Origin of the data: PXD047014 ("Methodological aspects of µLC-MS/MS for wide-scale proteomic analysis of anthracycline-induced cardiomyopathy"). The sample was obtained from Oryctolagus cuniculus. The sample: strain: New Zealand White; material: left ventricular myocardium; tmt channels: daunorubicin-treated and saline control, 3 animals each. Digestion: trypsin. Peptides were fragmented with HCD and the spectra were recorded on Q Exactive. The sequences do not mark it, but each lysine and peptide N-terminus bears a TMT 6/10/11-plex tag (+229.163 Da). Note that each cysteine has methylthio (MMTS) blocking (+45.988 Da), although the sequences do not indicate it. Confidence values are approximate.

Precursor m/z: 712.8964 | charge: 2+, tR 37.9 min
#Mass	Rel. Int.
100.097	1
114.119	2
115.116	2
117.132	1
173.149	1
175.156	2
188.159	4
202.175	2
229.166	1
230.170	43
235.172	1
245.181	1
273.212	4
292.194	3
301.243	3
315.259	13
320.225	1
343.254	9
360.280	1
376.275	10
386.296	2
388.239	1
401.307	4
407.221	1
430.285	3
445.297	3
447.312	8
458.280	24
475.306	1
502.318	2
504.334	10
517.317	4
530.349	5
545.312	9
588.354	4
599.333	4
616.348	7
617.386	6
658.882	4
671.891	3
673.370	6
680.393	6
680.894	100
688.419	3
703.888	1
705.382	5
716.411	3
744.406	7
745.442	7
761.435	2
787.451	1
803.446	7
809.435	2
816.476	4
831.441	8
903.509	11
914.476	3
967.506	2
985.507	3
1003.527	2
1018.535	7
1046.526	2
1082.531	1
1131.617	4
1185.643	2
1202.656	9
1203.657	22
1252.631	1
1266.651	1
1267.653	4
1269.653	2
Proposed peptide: LDSAGASM[+15.9949]AK, firm, 99%
Mods: oxidation on M8; Matched intensity: 70%; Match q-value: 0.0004; Order not shown by the fragments: none
Ions assigned: 230.170: tag ion, 315.259: a1, 343.254: b1, 376.275: y1, 430.285: a2, 447.312: y2, 458.280: b2, 517.317: a3, 530.349: y3-CH4SO, 545.312: b3, 588.354: a4, 616.348: b4, 673.370: b5, 680.894: precursor-CH4SO++, 688.419: y5-CH4SO, 703.888: precursor-H2O++, 716.411: a6, 744.406: b6, 745.442: y6-CH4SO, 803.446: a7, 809.435: y6, 816.476: y7-CH4SO, 831.441: b7, 903.509: y8-CH4SO, 914.476: b8-CH4SO, 967.506: y8, 985.507: b9-CH4SO, 1018.535: y9-CH4SO, 1082.531: y9